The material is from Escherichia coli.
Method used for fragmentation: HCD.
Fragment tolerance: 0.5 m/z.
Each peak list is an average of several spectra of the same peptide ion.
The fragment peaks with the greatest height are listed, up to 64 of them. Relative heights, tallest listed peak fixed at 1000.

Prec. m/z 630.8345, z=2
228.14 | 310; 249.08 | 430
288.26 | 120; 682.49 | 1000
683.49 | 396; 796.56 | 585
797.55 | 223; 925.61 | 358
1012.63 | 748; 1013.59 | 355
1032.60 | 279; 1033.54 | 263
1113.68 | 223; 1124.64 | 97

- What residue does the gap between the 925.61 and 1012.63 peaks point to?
  Observed 87.02, residue mass 87.03, matched to serine (S).

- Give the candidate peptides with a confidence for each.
  M(ox)TSENPLLALR
Chance of being right: 99%

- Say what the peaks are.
  249.08 -> b2, 288.26 -> y2, 682.49 -> y6, 683.49 -> y6 isotope, 796.56 -> y7, 797.55 -> y7 isotope, 925.61 -> y8, 1012.63 -> y9, 1013.59 -> y9 isotope, 1113.68 -> y10

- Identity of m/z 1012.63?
  The peak at m/z 1012.63 belongs to y9, i.e. the last 9 residues (SENPLLALR), charge 1+.